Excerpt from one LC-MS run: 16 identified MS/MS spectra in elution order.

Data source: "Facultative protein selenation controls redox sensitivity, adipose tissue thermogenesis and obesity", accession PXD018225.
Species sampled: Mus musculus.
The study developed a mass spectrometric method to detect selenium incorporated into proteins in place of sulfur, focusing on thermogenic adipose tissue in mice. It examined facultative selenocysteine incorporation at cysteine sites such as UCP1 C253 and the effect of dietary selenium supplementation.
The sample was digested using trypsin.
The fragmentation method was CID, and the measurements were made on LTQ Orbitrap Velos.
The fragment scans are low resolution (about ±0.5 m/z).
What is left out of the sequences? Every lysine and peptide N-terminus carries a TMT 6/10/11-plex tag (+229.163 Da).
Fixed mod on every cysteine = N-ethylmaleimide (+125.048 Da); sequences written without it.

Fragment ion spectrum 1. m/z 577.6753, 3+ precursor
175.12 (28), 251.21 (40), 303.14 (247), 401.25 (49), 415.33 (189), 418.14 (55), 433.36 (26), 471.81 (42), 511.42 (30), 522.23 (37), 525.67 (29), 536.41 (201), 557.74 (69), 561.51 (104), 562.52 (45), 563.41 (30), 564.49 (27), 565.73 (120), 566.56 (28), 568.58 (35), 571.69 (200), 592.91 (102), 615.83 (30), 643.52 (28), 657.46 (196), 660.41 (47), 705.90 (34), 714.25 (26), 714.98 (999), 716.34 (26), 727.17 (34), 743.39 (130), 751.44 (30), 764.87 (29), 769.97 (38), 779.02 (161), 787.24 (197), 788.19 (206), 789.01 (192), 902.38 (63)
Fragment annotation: 714.98 = b8²⁺; 303.14 = y3; 536.41 = b5²⁺; 571.69 = precursor-H2O³⁺; 657.46 = b7²⁺; 415.33 = b3²⁺; 779.02 = b10²⁺; 743.39 = b9²⁺; 592.91 = b6²⁺; 902.38 = y8; 418.14 = y4; 660.41 = y6; 471.81 = b4²⁺; 769.97 = b10-H2O²⁺; 705.90 = b8-H2O²⁺; 175.12 = y1
Sequence: KLELELEDGAR
Estimated probability: 0.99
Chemical formula: C70[13C]8H133N17[15N]2O24

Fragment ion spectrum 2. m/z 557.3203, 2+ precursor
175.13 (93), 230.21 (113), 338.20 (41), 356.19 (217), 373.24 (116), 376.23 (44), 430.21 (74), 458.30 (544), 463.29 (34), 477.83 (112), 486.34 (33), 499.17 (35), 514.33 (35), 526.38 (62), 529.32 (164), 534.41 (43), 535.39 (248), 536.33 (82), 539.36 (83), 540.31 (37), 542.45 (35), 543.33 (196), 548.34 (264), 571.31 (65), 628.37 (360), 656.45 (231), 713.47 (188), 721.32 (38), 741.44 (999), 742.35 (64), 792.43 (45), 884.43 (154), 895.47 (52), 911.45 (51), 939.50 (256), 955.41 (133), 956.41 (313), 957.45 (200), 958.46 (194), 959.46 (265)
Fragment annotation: 741.44 = b4; 458.30 = b1; 628.37 = b3; 548.34 = precursor-H2O²⁺; 939.50 = b6; 656.45 = y6; 356.19 = y3-NH3; 543.33 = y5 or a2; 713.47 = a4; 373.24 = y3; 175.13 = y1; 430.21 = a1; 571.31 = b2; 742.35 = b4 isotope; 526.38 = y5-NH3; 911.45 = a6; 486.34 = y4
Sequence: CLGIPTR
Estimated probability: 0.99
Chemical formula: C46[13C]4H85N12[15N]O13S

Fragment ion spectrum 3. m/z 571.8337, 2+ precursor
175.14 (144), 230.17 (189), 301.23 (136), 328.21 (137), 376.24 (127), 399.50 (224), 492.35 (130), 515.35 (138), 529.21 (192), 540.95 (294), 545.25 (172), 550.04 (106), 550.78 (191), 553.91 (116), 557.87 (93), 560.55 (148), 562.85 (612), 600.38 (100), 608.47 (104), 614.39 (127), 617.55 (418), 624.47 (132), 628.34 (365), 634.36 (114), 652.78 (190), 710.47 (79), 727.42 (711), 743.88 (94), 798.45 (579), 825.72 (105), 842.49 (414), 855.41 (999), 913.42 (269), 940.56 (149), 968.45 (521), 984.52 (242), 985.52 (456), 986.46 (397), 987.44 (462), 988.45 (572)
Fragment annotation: 855.41 = b6; 727.42 = b4; 562.85 = precursor-H2O²⁺; 798.45 = b5; 968.45 = b7; 842.49 = y7; 628.34 = b3; 529.21 = b2; 940.56 = a7; 175.14 = y1; 515.35 = y5; 328.21 = y3-NH3; 301.23 = b1; 614.39 = y6; 600.38 = a3; 710.47 = b4-NH3
Sequence: ACVVAGLR
Estimated probability: 0.99
Chemical formula: C47[13C]4H88N13[15N]O13S

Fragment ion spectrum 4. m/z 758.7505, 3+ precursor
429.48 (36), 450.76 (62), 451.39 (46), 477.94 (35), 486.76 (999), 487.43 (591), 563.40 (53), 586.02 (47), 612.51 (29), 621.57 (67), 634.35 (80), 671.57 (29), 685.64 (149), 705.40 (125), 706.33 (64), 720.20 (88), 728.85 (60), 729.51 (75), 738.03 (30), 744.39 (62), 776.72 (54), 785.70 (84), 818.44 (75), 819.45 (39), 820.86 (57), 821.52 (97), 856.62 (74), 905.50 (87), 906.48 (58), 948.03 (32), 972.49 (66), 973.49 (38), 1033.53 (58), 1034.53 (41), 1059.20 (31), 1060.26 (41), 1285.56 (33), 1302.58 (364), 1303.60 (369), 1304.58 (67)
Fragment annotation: 486.76 = b6²⁺; 1303.60 = y13 isotope; 1302.58 = y13; 685.64 = b10²⁺; 705.40 = y7; 720.20 = b11-H2O²⁺ or b11-NH3²⁺; 905.50 = y9; 785.70 = b12²⁺; 634.35 = y6; 818.44 = y8; 729.51 = b4; 856.62 = b14²⁺; 621.57 = b9²⁺; 972.49 = b6; 706.33 = y7 isotope; 728.85 = b11²⁺; 906.48 = y9 isotope; 1033.53 = y10; 820.86 = b13²⁺; 563.40 = y5; 1034.53 = y10 isotope; 819.45 = y8 isotope; 973.49 = b6 isotope
Sequence: LRETQDPTAQSLAASLSTR
Estimated probability: 0.99
Chemical formula: C92[13C]4H165N28[15N]O34

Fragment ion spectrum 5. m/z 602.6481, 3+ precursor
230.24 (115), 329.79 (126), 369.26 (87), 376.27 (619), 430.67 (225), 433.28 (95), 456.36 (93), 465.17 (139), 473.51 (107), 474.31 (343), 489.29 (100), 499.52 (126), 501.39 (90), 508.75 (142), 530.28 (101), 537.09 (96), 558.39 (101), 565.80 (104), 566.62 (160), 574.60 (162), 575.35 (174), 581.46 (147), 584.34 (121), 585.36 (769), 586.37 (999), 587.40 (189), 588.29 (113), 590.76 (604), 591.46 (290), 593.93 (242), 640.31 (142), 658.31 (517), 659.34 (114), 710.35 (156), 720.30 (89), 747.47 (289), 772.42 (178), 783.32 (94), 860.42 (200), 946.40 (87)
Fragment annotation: 658.31 = y5; 747.47 = b4; 860.42 = b5; 772.42 = y6; 508.75 = b7-H2O²⁺; 640.31 = y5-H2O; 329.79 = y5²⁺; 659.34 = y5 isotope; 565.80 = b8-H2O²⁺; 530.28 = y9²⁺; 946.40 = y8
Sequence: FQLEISSNPEEQR
Estimated probability: 0.90
Chemical formula: C75[13C]4H125N20[15N]O27

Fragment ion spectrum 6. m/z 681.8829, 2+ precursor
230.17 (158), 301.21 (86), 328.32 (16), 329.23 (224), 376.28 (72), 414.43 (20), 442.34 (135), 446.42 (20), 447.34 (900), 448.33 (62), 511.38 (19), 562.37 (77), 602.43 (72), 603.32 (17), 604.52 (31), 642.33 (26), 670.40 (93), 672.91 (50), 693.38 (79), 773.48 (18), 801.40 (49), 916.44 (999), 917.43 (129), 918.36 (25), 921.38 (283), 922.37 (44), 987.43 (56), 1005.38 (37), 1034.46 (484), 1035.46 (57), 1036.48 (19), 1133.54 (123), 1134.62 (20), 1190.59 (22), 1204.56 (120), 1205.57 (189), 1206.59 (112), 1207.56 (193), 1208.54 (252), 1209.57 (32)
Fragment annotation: 916.44 = b5; 447.34 = y2; 1034.46 = y6; 921.38 = y5; 329.23 = b1; 442.34 = b2; 917.43 = b5 isotope; 670.40 = b3; 301.21 = a1; 693.38 = y4; 562.37 = y3; 376.28 = y1; 448.33 = y2 isotope; 1035.46 = y6 isotope; 987.43 = b6; 672.91 = precursor-H2O²⁺; 801.40 = b4; 922.37 = y5 isotope; 642.33 = a3
Sequence: VLCMDAK
Estimated probability: 0.99
Chemical formula: C54[13C]8H105N11[15N]2O16S2

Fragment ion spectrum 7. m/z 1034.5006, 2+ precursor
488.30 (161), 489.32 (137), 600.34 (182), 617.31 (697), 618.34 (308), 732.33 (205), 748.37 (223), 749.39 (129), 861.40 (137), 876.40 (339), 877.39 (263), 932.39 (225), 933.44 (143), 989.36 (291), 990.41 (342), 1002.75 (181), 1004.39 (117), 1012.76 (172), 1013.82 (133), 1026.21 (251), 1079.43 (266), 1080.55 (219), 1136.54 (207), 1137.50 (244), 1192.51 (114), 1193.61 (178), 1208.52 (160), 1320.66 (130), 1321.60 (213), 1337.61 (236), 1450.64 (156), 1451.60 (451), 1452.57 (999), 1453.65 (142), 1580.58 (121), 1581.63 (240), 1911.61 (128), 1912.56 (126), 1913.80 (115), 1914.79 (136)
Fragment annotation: 617.31 = y6; 1451.60 = b10; 876.40 = b5; 618.34 = y6 isotope; 989.36 = b6; 1079.43 = y10; 932.39 = y9; 748.37 = b4; 1080.55 = y10 isotope; 1136.54 = b7; 732.33 = y7; 600.34 = y6-NH3; 488.30 = b2; 933.44 = y9 isotope; 861.40 = y8; 1320.66 = y12; 749.39 = b4 isotope; 1580.58 = y14; 1192.51 = y11
Sequence: EEMEQLFAEDQGGVTR
Estimated probability: 0.99
Chemical formula: C84[13C]4H139N22[15N]O32S

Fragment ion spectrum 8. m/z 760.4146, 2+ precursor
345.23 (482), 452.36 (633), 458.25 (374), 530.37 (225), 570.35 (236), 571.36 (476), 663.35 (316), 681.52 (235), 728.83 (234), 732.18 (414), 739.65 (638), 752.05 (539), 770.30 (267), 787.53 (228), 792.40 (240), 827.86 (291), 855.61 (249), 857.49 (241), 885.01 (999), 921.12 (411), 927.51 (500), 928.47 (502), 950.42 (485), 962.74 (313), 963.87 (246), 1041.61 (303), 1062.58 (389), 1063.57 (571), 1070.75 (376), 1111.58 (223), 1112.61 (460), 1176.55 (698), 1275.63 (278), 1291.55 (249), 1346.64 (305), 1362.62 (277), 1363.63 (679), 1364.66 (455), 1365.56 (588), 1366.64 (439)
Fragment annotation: 927.51 = b5; 345.23 = b1; 571.36 = b3; 1062.58 = y8; 458.25 = b2; 1111.58 = b7
Sequence: DIICQIAYAR
Estimated probability: 0.90
Chemical formula: C65[13C]4H111N16[15N]O19S

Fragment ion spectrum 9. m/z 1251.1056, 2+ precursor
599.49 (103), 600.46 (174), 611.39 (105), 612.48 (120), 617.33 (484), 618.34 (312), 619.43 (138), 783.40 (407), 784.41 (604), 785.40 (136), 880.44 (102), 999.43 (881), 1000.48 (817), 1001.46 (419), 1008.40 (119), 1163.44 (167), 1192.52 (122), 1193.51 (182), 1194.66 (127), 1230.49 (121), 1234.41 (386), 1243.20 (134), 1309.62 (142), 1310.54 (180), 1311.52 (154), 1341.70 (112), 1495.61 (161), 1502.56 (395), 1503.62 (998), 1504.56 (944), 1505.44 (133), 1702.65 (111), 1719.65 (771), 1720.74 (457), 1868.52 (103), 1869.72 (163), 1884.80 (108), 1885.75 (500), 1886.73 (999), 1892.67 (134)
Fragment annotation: 999.43 = b8; 617.33 = y5; 783.40 = b6; 1502.56 = y12; 1309.62 = b10; 1192.52 = y10; 1884.80 = b15; 611.39 = b4
Sequence: GPLNGDTDYFGQQFDQLSNR
Estimated probability: 0.90
Chemical formula: C106[13C]4H162N29[15N]O37

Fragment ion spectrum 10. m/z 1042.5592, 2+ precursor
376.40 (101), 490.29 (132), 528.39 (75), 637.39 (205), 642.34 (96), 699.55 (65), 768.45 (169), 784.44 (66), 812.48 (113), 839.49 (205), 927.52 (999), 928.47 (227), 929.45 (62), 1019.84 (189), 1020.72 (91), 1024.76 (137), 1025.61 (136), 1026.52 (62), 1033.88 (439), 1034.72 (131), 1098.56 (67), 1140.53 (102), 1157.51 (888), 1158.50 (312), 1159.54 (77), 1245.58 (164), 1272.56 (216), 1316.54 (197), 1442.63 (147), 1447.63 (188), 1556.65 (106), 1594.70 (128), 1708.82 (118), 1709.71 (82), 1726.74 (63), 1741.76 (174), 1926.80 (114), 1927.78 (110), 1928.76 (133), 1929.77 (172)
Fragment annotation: 927.52 = b7; 1157.51 = y8; 1033.88 = precursor-H2O²⁺; 1158.50 = y8 isotope; 928.47 = b7 isotope; 1272.56 = y9; 839.49 = y5; 637.39 = y3; 1316.54 = b11; 1447.63 = b12; 1741.76 = y14; 768.45 = y4; 1245.58 = b10; 1442.63 = y11; 490.29 = y2; 1594.70 = b13; 1708.82 = b14; 812.48 = b6; 1556.65 = y12; 1140.53 = y8-NH3; 376.40 = y1; 642.34 = b4; 1709.71 = b14 isotope; 528.39 = b3; 1098.56 = b9; 784.44 = a6
Sequence: LGQNGLDNGFAMFNK
Estimated probability: 0.99
Chemical formula: C87[13C]8H148N22[15N]2O26S

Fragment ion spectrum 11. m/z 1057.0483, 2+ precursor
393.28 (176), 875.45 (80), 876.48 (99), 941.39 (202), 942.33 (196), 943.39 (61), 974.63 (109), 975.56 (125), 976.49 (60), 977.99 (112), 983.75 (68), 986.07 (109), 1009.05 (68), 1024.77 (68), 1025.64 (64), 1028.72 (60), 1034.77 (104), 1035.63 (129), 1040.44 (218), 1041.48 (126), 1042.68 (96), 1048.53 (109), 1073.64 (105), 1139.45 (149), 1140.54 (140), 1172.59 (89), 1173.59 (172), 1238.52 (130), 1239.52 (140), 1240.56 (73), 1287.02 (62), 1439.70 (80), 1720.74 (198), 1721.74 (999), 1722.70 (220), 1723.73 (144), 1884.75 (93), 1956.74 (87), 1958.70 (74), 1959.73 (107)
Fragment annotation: 1040.44 = y8; 941.39 = y7; 1720.74 = y15; 393.28 = b1; 1139.45 = y9; 1238.52 = y10; 1041.48 = y8 isotope; 974.63 = b7; 1073.64 = b8; 1172.59 = b9; 875.45 = b6
Sequence: YPANSIVVVGGCPVCR
Estimated probability: 0.90
Chemical formula: C91[13C]4H150N23[15N]O26S2

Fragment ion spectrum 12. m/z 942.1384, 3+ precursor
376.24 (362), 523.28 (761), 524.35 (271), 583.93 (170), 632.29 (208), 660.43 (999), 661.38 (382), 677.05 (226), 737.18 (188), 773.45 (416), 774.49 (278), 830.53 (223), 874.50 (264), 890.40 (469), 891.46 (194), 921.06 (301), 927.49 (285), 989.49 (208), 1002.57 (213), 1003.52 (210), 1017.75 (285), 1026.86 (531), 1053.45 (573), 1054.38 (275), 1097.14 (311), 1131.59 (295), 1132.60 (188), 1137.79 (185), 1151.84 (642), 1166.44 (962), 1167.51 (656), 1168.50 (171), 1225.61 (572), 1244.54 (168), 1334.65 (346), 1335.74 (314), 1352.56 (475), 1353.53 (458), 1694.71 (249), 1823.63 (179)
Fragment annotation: 660.43 = y3; 1166.44 = b8; 523.28 = y2; 1167.51 = b8 isotope; 1151.84 = b16²⁺; 1053.45 = b7; 1026.86 = b14²⁺; 1352.56 = b9; 890.40 = b6; 1353.53 = b9 isotope; 773.45 = y4; 661.38 = y3 isotope; 376.24 = y1; 1097.14 = y14²⁺; 1131.59 = y7; 1054.38 = b7 isotope; 524.35 = y2 isotope; 874.50 = y5; 677.05 = b9²⁺; 1002.57 = y6; 632.29 = b4; 891.46 = b6 isotope; 1132.60 = y7 isotope; 737.18 = y9²⁺; 583.93 = b8²⁺; 1244.54 = y8
Sequence: GETDEEYLWCIEQTLHFK
Estimated probability: 0.99
Chemical formula: C123[13C]8H192N26[15N]2O39S

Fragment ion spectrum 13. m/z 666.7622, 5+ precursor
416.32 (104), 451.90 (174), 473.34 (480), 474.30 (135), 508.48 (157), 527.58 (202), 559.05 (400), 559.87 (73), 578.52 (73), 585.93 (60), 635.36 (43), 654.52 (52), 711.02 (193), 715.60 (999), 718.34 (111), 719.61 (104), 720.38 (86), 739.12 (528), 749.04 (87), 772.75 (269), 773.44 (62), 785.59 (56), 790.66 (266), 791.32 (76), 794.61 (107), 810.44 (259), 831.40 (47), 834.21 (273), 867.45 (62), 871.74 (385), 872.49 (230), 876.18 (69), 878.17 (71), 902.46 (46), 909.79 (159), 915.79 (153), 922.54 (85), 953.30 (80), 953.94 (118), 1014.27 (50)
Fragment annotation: 739.12 = y17³⁺; 473.34 = y2; 559.05 = b10²⁺; 871.74 = y21³⁺; 772.75 = y18³⁺; 790.66 = y11²⁺; 810.44 = y19³⁺; 451.90 = b8²⁺; 508.48 = b9²⁺; 474.30 = y2 isotope; 718.34 = b6; 794.61 = b15²⁺; 876.18 = b16²⁺; 785.59 = b15-H2O²⁺; 831.40 = b7; 902.46 = b8
Sequence: SGTDGAIALTGVDEAYPLEEFQHLLPK
Estimated probability: 0.90
Chemical formula: C145[13C]8H239N33[15N]2O47

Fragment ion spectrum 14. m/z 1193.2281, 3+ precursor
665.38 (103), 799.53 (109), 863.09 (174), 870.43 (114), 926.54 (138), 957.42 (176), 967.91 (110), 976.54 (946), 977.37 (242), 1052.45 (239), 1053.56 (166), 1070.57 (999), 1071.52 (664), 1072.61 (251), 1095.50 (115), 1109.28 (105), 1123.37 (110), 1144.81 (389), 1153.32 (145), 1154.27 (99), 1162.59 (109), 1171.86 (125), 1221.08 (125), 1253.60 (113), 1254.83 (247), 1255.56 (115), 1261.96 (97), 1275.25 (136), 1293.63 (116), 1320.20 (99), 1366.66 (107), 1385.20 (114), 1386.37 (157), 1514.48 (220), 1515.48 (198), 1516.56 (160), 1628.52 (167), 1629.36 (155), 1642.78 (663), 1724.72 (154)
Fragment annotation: 1070.57 = b8; 1071.52 = b8 isotope; 1254.83 = b21²⁺; 1052.45 = b8-H2O or y8-H2O; 1514.48 = y12; 1515.48 = y12 isotope; 957.42 = b7; 926.54 = b15²⁺; 870.43 = b6; 799.53 = b5; 1366.66 = b11
Sequence: LQVDNASLPQADEIQVIEEADEEEEQMFE
Estimated probability: 0.85
Chemical formula: C149[13C]4H238N35[15N]O60S

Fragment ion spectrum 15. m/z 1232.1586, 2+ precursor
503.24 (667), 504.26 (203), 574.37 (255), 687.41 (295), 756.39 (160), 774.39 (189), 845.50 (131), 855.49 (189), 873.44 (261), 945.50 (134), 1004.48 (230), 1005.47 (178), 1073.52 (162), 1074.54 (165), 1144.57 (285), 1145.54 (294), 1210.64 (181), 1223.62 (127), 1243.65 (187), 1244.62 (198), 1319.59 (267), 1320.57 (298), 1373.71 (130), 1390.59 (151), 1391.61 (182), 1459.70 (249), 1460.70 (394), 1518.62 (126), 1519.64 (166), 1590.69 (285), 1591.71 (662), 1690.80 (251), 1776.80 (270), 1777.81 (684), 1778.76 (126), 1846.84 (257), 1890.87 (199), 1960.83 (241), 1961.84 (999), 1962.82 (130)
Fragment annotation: 503.24 = b3; 687.41 = b5; 1144.57 = y10; 1590.69 = y14; 1776.80 = y16; 1319.59 = b11; 873.44 = b7; 574.37 = b4; 1459.70 = y13; 1004.48 = b8; 504.26 = b3 isotope; 855.49 = b7-H2O; 774.39 = b6; 1243.65 = y11; 1005.47 = b8 isotope; 1073.52 = y9 or b9-H2O; 756.39 = b6-H2O; 1390.59 = b12; 945.50 = y8; 845.50 = y15²⁺ or a7; 1518.62 = b13
Sequence: TGDAISVMSEVAQTLLTQDVR
Estimated probability: 0.99
Chemical formula: C101[13C]4H180N27[15N]O37S

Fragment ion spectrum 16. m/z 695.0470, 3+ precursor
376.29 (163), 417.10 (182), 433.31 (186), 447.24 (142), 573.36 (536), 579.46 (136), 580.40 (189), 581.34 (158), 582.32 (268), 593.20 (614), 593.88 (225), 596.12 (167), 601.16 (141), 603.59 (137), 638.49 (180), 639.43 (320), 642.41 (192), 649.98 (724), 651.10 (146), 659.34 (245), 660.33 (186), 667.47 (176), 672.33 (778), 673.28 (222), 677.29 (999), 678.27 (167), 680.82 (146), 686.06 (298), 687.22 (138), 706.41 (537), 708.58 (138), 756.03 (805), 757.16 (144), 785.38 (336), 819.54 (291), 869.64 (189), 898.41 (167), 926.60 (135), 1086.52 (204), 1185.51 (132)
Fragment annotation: 756.03 = b11²⁺; 672.33 = y5; 649.98 = b9²⁺; 593.20 = b8²⁺; 706.41 = b10²⁺; 573.36 = y4; 785.38 = y6; 673.28 = y5 isotope; 1086.52 = b7; 642.41 = b4; 898.41 = y7; 926.60 = b13²⁺; 1185.51 = b8
Sequence: AEVITCDVLLVCIGR
Estimated probability: 0.90
Chemical formula: C89[13C]4H156N21[15N]O27S2